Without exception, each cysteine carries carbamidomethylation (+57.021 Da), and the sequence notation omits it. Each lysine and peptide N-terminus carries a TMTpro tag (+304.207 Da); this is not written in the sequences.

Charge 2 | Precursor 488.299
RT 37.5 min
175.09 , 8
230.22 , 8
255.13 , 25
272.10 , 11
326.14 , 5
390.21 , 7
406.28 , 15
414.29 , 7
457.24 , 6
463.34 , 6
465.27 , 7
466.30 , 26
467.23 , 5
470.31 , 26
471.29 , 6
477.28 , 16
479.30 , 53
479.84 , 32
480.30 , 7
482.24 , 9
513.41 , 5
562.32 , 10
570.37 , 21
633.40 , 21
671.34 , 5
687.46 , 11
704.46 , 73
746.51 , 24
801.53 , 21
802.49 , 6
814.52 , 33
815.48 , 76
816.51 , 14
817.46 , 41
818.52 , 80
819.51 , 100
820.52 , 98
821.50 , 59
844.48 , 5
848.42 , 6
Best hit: TGVAAPR
Confidence in the match: 99%
Mods: only the fixed ones
Chemical formula: C36[13C]7H75N11[15N]2O12
Monoisotopic mass: 974.5834 Da
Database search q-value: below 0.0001
Protein: D-alanyl-D-alanine carboxypeptidase (KY5_3125c, A0A291Q9J2)
Location: 305-311
Taxon: Streptomyces formicae
Precursor neutral mass: 974.583 Da
Explained peaks:
175.09	y1
272.10	y2
414.29	y4
513.41	y5
570.37	y6
406.28	b1
463.34	b2
562.32	b3
633.40	b4
704.46	b5
801.53	b6
255.13	y2-NH3
326.14	y3-NH3
479.30	parent-H2O 2+
802.49	b6 M+1

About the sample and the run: Sample: Streptomyces formicae. The sample: material: whole-cell biomass; medium: SFM agar; time: 5 days growth. enzyme=trypsin. Which instrument and fragmentation? Orbitrap Eclipse and CID. Expect fragment mass errors of up to 0.5 m/z.